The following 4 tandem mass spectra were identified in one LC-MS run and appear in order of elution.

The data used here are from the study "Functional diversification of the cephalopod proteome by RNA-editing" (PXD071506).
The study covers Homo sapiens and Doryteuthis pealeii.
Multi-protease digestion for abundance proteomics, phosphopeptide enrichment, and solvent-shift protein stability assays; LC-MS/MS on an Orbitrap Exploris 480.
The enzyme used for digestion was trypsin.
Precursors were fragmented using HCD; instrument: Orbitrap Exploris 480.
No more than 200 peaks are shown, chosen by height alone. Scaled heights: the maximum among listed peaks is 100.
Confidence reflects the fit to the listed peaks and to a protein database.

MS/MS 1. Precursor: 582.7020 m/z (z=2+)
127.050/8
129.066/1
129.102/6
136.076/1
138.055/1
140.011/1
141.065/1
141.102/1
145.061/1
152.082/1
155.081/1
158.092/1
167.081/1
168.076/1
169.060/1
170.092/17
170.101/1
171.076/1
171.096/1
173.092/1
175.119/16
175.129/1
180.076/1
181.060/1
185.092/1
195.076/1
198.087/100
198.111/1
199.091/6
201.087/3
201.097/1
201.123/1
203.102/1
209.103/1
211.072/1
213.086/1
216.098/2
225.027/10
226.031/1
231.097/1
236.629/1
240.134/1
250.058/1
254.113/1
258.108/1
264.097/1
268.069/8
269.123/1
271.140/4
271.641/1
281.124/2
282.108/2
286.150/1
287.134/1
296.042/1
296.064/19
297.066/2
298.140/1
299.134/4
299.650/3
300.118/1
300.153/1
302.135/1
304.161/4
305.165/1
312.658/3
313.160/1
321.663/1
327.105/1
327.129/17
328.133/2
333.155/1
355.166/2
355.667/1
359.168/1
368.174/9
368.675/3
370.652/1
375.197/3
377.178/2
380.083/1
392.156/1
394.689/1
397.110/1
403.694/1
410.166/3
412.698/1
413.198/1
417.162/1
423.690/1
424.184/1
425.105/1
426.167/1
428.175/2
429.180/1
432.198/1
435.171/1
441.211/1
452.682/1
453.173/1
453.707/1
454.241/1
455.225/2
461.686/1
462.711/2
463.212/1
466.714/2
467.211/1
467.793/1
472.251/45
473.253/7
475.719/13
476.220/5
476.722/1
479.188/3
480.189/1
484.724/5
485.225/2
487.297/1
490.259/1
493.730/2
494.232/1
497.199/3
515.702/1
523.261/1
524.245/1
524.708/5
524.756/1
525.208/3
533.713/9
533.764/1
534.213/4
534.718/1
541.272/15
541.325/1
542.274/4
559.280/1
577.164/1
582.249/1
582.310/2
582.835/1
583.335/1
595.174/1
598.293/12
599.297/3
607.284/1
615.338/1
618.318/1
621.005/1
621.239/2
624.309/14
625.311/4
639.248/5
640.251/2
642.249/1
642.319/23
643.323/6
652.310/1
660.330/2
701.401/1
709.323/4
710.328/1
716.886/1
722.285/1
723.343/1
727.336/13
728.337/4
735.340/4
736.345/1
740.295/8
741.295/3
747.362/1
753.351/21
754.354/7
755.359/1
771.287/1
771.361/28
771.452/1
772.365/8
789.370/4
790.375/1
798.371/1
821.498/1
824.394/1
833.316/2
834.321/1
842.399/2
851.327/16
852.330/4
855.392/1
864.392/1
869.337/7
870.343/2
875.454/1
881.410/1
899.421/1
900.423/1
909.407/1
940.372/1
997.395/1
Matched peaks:
| m/z | ion |
|---|---|
| 175.119 | y1 |
| 304.161 | y2 |
| 375.197 | y3 |
| 472.251 | y4 |
| 639.248 | y5 |
| 740.295 | y6 |
| 370.652 | y6^2+ |
| 869.337 | y7 |
| 435.171 | y7^2+ |
| 940.372 | y8 |
| 997.395 | y9 |
| 225.027 | b2 |
| 296.064 | b3 |
| 425.105 | b4 |
| 158.092 | y1-17 |
| 286.150 | y2-18 |
| 287.134 | y2-17 |
| 454.241 | y4-18 |
| 455.225 | y4-17 |
| 541.272 | y5-98 |
| 621.239 | y5-18 |
| 271.140 | y5-98^2+ |
| 642.319 | y6-98 |
| 722.285 | y6-18 |
| 321.663 | y6-98^2+ |
| 771.361 | y7-98 |
| 851.327 | y7-18 |
| 426.167 | y7-18^2+ |
| 842.399 | y8-98 |
| 461.686 | y8-18^2+ |
| 899.421 | y9-98 |
| 127.050 | b2-98 |
| 198.087 | b3-98 |
| 327.129 | b4-98 |
| 428.175 | b5-98 |
| 595.174 | b6-98 |
| 140.011 | a1 |
| 268.069 | a3 |
| 397.110 | a4 |
| 533.713 | precursor-98^2+ |
| 129.066 | int(GA) |
| 173.092 | int(AE-28) |
| 201.087 | int(AE) |
| 203.102 | int(ET-28) |
| 213.086 | int(ET-18) |
| 231.097 | int(ET) |
| 258.108 | int(GAE) |
| 298.140 | int(PAE) |
| 302.135 | int(AET) |
| 199.091 | b3-98 isotope |
| 226.031 | b2 isotope |
| 271.641 | y5-98^2+ isotope |
| 297.066 | b3 isotope |
| 305.165 | y2 isotope |
| 328.133 | b4-98 isotope |
| 429.180 | b5-98 isotope |
| 473.253 | y4 isotope |
| 534.213 | precursor-98^2+ isotope |
| 534.718 | precursor-98^2+ 2nd isotope |
| 542.274 | y5-98 isotope |
| 640.251 | y5 isotope |
| 643.323 | y6-98 isotope |
| 741.295 | y6 isotope |
| 772.365 | y7-98 isotope |
| 852.330 | y7-18 isotope |
| 870.343 | y7 isotope |
| 900.423 | y9-98 isotope |
Match: S[Phospho]GAETS[Phospho]PAER, 0.99
Share of listed intensity explained: 62%
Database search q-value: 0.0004

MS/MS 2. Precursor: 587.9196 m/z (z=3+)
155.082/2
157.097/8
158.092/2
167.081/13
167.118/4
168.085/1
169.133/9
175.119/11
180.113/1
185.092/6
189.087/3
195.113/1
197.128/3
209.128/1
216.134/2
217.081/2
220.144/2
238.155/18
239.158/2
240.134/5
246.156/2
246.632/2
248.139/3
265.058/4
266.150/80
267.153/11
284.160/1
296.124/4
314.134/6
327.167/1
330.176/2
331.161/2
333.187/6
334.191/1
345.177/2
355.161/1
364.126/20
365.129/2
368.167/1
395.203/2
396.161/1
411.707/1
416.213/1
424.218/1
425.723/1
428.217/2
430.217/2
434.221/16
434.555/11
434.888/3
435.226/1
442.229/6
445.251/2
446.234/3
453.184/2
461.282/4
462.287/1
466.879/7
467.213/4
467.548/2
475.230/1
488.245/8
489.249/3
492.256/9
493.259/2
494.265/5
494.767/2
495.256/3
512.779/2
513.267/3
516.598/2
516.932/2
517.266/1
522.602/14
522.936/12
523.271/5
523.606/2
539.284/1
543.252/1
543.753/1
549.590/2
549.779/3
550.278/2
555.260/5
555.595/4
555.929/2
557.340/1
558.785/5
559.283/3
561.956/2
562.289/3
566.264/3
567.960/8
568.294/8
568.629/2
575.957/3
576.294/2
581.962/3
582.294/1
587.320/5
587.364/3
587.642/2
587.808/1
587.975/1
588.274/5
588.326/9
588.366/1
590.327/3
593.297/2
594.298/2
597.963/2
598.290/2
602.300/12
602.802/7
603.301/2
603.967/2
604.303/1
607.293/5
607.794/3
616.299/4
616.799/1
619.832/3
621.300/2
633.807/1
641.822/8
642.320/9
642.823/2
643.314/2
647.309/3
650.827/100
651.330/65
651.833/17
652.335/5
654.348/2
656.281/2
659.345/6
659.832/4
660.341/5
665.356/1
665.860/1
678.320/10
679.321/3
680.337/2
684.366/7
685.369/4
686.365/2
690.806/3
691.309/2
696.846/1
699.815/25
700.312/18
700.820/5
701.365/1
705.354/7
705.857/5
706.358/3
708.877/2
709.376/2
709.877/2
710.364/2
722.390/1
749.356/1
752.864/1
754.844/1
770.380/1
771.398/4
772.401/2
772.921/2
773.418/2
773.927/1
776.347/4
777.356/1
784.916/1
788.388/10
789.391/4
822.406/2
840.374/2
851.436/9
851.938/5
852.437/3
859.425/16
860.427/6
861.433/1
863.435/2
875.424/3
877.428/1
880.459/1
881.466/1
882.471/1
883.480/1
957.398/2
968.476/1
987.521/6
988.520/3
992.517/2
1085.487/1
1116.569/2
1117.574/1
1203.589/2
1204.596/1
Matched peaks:
| m/z | ion |
|---|---|
| 175.119 | y1 |
| 246.156 | y2 |
| 333.187 | y3 |
| 461.282 | y4 |
| 590.327 | y5 |
| 957.398 | y8 |
| 1085.487 | y9 |
| 543.252 | y9^2+ |
| 699.815 | y12^2+ |
| 466.879 | y12^3+ |
| 749.356 | y13^2+ |
| 265.058 | b2 |
| 364.126 | b3 |
| 158.092 | y1-17 |
| 659.345 | y6-98 |
| 330.176 | y6-98^2+ |
| 788.388 | y7-98 |
| 859.425 | y8-98 |
| 430.217 | y8-98^2+ |
| 987.521 | y9-98 |
| 494.265 | y9-98^2+ |
| 1116.569 | y10-98 |
| 558.785 | y10-98^2+ |
| 1203.589 | y11-98 |
| 602.300 | y11-98^2+ |
| 650.827 | y12-98^2+ |
| 690.806 | y12-18^2+ |
| 167.081 | b2-98 |
| 266.150 | b3-98 |
| 555.260 | precursor-98^3+ |
| 157.097 | int(PS-28) |
| 169.133 | int(PV-28) |
| 185.092 | int(PS) |
| 189.087 | int(SE-28) |
| 197.128 | int(PV) |
| 216.134 | int(KS) |
| 217.081 | int(SE) |
| 284.160 | int(VPS) |
| 296.124 | int(PSE-18) |
| 314.134 | int(PSE) |
| 327.167 | int(SEK-18) |
| 345.177 | int(SEK) |
| 416.213 | int(SEKA) |
| 442.229 | int(PSEK) |
| 513.267 | int(PSEKA) |
| 168.085 | b2-98 isotope |
| 267.153 | b3-98 isotope |
| 334.191 | y3 isotope |
| 365.129 | b3 isotope |
| 462.287 | y4 isotope |
| 467.213 | y12^3+ isotope |
| 467.548 | y12^3+ 2nd isotope |
| 494.767 | y9-98^2+ isotope |
| 543.753 | y9^2+ isotope |
| 555.595 | precursor-98^3+ isotope |
| 555.929 | precursor-98^3+ 2nd isotope |
| 559.283 | y10-98^2+ isotope |
| 602.802 | y11-98^2+ isotope |
| 603.301 | y11-98^2+ 2nd isotope |
| 651.330 | y12-98^2+ isotope |
| 651.833 | y12-98^2+ 2nd isotope |
| 652.335 | y12-98^2+ 3rd isotope |
| 691.309 | y12-18^2+ isotope |
| 700.312 | y12^2+ isotope |
| 700.820 | y12^2+ 2nd isotope |
| 789.391 | y7-98 isotope |
| 860.427 | y8-98 isotope |
| 861.433 | y8-98 2nd isotope |
| 988.520 | y9-98 isotope |
| 1117.574 | y10-98 isotope |
| 1204.596 | y11-98 isotope |
Match: S[Phospho]PVPSEKAES[Phospho]EKSAR, 0.99
Share of listed intensity explained: 59%
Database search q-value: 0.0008

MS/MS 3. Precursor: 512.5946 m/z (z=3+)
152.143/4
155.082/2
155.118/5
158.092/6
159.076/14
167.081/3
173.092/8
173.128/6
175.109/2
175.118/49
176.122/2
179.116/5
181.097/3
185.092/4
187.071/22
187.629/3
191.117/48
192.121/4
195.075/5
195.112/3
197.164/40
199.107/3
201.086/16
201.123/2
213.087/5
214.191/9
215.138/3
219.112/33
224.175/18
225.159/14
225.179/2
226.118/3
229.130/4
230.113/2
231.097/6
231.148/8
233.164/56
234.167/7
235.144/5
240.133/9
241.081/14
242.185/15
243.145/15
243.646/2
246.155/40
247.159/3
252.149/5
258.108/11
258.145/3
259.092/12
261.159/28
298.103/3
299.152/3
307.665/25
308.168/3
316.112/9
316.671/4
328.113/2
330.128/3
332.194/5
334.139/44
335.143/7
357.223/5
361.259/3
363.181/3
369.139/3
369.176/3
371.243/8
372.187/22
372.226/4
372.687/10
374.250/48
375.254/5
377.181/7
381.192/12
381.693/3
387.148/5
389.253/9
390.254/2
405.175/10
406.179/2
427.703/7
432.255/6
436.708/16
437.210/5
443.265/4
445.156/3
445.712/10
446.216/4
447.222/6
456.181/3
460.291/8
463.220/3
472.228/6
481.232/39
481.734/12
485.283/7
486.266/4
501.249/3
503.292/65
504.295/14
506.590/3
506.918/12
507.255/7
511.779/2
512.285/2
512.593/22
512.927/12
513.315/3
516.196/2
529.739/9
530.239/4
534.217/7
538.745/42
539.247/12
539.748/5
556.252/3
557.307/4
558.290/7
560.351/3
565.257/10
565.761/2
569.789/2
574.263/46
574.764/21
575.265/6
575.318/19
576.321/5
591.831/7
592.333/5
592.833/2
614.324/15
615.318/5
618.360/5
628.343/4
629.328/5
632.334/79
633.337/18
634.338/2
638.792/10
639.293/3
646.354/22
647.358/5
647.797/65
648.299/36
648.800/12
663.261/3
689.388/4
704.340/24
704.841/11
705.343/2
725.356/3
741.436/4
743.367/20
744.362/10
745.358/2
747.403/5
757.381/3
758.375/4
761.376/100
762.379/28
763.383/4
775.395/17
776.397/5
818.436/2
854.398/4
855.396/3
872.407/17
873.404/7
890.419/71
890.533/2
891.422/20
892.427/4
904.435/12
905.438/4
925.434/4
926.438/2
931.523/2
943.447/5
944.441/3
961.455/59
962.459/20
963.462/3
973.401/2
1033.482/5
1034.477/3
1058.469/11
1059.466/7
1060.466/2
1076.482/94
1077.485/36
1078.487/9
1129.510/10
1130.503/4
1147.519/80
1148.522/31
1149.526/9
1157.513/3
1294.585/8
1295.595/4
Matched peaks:
| m/z | ion |
|---|---|
| 175.118 | y1 |
| 246.155 | y2 |
| 374.250 | y3 |
| 187.629 | y3^2+ |
| 503.292 | y4 |
| 252.149 | y4^2+ |
| 632.334 | y5 |
| 316.671 | y5^2+ |
| 761.376 | y6 |
| 381.192 | y6^2+ |
| 890.419 | y7 |
| 445.712 | y7^2+ |
| 961.455 | y8 |
| 481.232 | y8^2+ |
| 1076.482 | y9 |
| 538.745 | y9^2+ |
| 1147.519 | y10 |
| 574.263 | y10^2+ |
| 1294.585 | y11 |
| 647.797 | y11^2+ |
| 704.340 | y12^2+ |
| 242.185 | b2 |
| 389.253 | b3 |
| 460.291 | b4 |
| 575.318 | b5 |
| 646.354 | b6 |
| 775.395 | b7 |
| 904.435 | b8 |
| 1033.482 | b9 |
| 158.092 | y1-17 |
| 229.130 | y2-17 |
| 357.223 | y3-17 |
| 179.116 | y3-17^2+ |
| 485.283 | y4-18 |
| 486.266 | y4-17 |
| 243.145 | y4-18^2+ |
| 614.324 | y5-18 |
| 307.665 | y5-18^2+ |
| 743.367 | y6-18 |
| 372.187 | y6-18^2+ |
| 872.407 | y7-18 |
| 436.708 | y7-18^2+ |
| 943.447 | y8-18 |
| 472.228 | y8-18^2+ |
| 1058.469 | y9-18 |
| 529.739 | y9-18^2+ |
| 1129.510 | y10-18 |
| 565.257 | y10-18^2+ |
| 638.792 | y11-18^2+ |
| 224.175 | b2-18 |
| 225.159 | b2-17 |
| 371.243 | b3-18 |
| 372.226 | b3-17 |
| 443.265 | b4-17 |
| 557.307 | b5-18 |
| 558.290 | b5-17 |
| 628.343 | b6-18 |
| 629.328 | b6-17 |
| 757.381 | b7-18 |
| 758.375 | b7-17 |
| 214.191 | a2 |
| 361.259 | a3 |
| 618.360 | a6 |
| 747.403 | a7 |
| 506.590 | precursor-18^3+ |
| 506.918 | precursor-17^3+ |
| 512.593 | precursor^3+ |
| 159.076 | int(AD-28) |
| 173.092 | int(AE-28) |
| 187.071 | int(AD) |
| 191.117 | int(FA-28) |
| 201.086 | int(AE) |
| 219.112 | int(FA) |
| 231.097 | int(EE-28) |
| 233.164 | int(LF-28) |
| 240.133 | int(EK-18) |
| 241.081 | int(EE-18) |
| 258.108 | int(ADA) |
| 258.145 | int(EK) |
| 259.092 | int(EE) |
| 261.159 | int(LF) |
| 298.103 | int(DAE-18) |
| 316.112 | int(DAE) |
| 330.128 | int(AEE) |
| 332.194 | int(LFA) |
| 334.139 | int(FAD) |
| 387.148 | int(ADAE) |
| 405.175 | int(FADA) |
| 445.156 | int(DAEE) |
| 447.222 | int(LFAD) |
| 176.122 | y1 isotope |
| 192.121 | int(FA-28) isotope |
| 225.179 | b2-18 isotope |
| 234.167 | int(LF-28) isotope |
| 243.646 | y4-18^2+ isotope |
| 247.159 | y2 isotope |
| 308.168 | y5-18^2+ isotope |
| 335.143 | int(FAD) isotope |
| 372.687 | y6-18^2+ isotope |
| 375.254 | y3 isotope |
| 381.693 | y6^2+ isotope |
| 390.254 | b3 isotope |
| 406.179 | int(FADA) isotope |
| 437.210 | y7-18^2+ isotope |
| 446.216 | y7^2+ isotope |
| 481.734 | y8^2+ isotope |
| 504.295 | y4 isotope |
| 507.255 | precursor-17^3+ isotope |
| 512.927 | precursor^3+ isotope |
| 530.239 | y9-18^2+ isotope |
| 539.247 | y9^2+ isotope |
| 539.748 | y9^2+ 2nd isotope |
| 565.761 | y10-18^2+ isotope |
| 574.764 | y10^2+ isotope |
| 575.265 | y10^2+ 2nd isotope |
| 576.321 | b5 isotope |
| 633.337 | y5 isotope |
| 634.338 | y5 2nd isotope |
| 639.293 | y11-18^2+ isotope |
| 647.358 | b6 isotope |
| 648.299 | y11^2+ isotope |
| 648.800 | y11^2+ 2nd isotope |
| 704.841 | y12^2+ isotope |
| 705.343 | y12^2+ 2nd isotope |
| 762.379 | y6 isotope |
| 763.383 | y6 2nd isotope |
| 776.397 | b7 isotope |
| 873.404 | y7-18 isotope |
| 891.422 | y7 isotope |
| 892.427 | y7 2nd isotope |
| 905.438 | b8 isotope |
| 962.459 | y8 isotope |
| 963.462 | y8 2nd isotope |
| 1034.477 | b9 isotope |
| 1059.466 | y9-18 isotope |
| 1060.466 | y9-18 2nd isotope |
| 1077.485 | y9 isotope |
| 1078.487 | y9 2nd isotope |
| 1130.503 | y10-18 isotope |
| 1148.522 | y10 isotope |
| 1149.526 | y10 2nd isotope |
| 1295.595 | y11 isotope |
Match: KLFADAEEEEKAR, 0.99
Share of listed intensity explained: 90%
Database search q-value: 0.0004

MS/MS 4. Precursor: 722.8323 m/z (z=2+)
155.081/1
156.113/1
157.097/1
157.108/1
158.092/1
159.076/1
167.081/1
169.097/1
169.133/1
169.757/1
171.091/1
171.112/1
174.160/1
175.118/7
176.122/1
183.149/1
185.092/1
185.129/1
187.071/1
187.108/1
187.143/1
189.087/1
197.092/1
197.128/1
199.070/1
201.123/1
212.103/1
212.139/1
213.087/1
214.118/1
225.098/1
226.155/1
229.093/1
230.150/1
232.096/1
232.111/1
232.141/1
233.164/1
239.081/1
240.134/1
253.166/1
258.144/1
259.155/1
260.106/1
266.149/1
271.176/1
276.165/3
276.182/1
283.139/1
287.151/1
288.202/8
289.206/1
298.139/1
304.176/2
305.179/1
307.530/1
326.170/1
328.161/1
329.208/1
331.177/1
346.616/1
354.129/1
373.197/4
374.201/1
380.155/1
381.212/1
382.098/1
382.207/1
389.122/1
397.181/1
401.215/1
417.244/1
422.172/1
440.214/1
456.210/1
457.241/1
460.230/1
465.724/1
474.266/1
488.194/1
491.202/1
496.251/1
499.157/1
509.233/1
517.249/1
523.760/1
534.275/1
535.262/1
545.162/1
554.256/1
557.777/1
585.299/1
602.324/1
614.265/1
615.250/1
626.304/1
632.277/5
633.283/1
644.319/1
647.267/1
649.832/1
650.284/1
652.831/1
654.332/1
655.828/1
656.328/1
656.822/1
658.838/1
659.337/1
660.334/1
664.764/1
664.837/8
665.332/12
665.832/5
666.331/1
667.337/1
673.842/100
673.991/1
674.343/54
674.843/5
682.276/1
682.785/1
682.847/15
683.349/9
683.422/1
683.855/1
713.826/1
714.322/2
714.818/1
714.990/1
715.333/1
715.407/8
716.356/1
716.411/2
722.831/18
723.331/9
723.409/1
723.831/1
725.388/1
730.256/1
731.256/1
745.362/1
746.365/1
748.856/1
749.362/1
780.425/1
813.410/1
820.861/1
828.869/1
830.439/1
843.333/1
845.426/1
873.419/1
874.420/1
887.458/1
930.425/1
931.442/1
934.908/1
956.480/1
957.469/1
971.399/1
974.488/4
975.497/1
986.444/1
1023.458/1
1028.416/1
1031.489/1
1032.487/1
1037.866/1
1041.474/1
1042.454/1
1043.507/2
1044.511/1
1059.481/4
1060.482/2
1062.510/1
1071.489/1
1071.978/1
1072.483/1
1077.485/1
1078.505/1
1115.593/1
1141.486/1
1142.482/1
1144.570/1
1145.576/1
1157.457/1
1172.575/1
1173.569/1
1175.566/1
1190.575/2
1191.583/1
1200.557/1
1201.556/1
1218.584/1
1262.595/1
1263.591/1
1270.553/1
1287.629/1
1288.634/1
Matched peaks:
| m/z | ion |
|---|---|
| 175.118 | y1 |
| 288.202 | y2 |
| 417.244 | y3 |
| 474.266 | y4 |
| 602.324 | y5 |
| 715.407 | y6 |
| 830.439 | y7 |
| 887.458 | y8 |
| 974.488 | y9 |
| 1141.486 | y10 |
| 304.176 | b2 |
| 730.256 | b6 |
| 843.333 | b7 |
| 422.172 | b7^2+ |
| 971.399 | b8 |
| 1028.416 | b9 |
| 1157.457 | b10 |
| 1270.553 | b11 |
| 157.108 | y1-18 |
| 158.092 | y1-17 |
| 271.176 | y2-17 |
| 457.241 | y4-17 |
| 585.299 | y5-17 |
| 813.410 | y7-17 |
| 956.480 | y9-18 |
| 957.469 | y9-17 |
| 1043.507 | y10-98 |
| 1190.575 | y11-98 |
| 287.151 | b2-17 |
| 373.197 | b3-98 |
| 460.230 | b4-98 |
| 517.249 | b5-98 |
| 632.277 | b6-98 |
| 745.362 | b7-98 |
| 873.419 | b8-98 |
| 465.724 | b9-98^2+ |
| 1059.481 | b10-98 |
| 1172.575 | b11-98 |
| 276.182 | a2 |
| 673.842 | precursor-98^2+ |
| 713.826 | precursor-18^2+ |
| 714.322 | precursor-17^2+ |
| 722.831 | precursor^2+ |
| 159.076 | int(GE-28) |
| 187.071 | int(GE) |
| 176.122 | y1 isotope |
| 289.206 | y2 isotope |
| 305.179 | b2 isotope |
| 374.201 | b3-98 isotope |
| 633.283 | b6-98 isotope |
| 674.343 | precursor-98^2+ isotope |
| 674.843 | precursor-98^2+ 2nd isotope |
| 714.818 | precursor-17^2+ isotope |
| 716.411 | y6 isotope |
| 723.331 | precursor^2+ isotope |
| 723.831 | precursor^2+ 2nd isotope |
| 731.256 | b6 isotope |
| 746.365 | b7-98 isotope |
| 874.420 | b8-98 isotope |
| 975.497 | y9 isotope |
| 1044.511 | y10-98 isotope |
| 1060.482 | b10-98 isotope |
| 1142.482 | y10 isotope |
| 1173.569 | b11-98 isotope |
| 1191.583 | y11-98 isotope |
Match: RFS[Phospho]SGDLQGELR, 0.98
Share of listed intensity explained: 71%
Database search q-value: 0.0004